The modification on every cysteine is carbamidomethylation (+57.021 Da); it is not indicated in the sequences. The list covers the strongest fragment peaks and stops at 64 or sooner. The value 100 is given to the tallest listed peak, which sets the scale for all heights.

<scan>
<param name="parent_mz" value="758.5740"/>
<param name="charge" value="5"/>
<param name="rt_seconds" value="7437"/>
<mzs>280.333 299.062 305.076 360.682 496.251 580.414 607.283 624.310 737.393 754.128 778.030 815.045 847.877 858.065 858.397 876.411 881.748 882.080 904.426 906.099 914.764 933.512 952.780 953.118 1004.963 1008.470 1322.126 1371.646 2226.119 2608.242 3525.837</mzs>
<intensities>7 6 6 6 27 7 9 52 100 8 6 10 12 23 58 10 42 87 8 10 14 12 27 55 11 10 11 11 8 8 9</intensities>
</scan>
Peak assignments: y4 (496.251), y5 +Q (624.310), y6 +L (737.393), y8 +PV (933.512), b9 (1008.470), b15++ (847.877), b16++ +L (904.426), b18++ +SN (1004.963), b22+++ (815.045), b23+++ +E (858.065), b24++ +A (1322.126), b24+++ (881.748), b25++ +V (1371.646), b25+++ (914.764), b26+++ +N (952.780), y5-NH3 (607.283), y6-NH3++ (360.682), b23+++ isotope (858.397), b24+++ isotope (882.080), b26+++ isotope (953.118)
Rank 1: STMTMRN(deam)GKPMDTELLSNPSHLEAVNPVLQGYTR
Certainty: 75%
Alternative assignments: something else (prob. 25%)

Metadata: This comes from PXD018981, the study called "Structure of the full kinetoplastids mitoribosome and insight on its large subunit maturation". Species listed for the study: Leishmania tarentolae and Trypanosoma cruzi cruzi. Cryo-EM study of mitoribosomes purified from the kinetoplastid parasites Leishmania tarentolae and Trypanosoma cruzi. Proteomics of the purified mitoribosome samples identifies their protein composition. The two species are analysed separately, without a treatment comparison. The digestion used trypsin. Acquired on Q Exactive.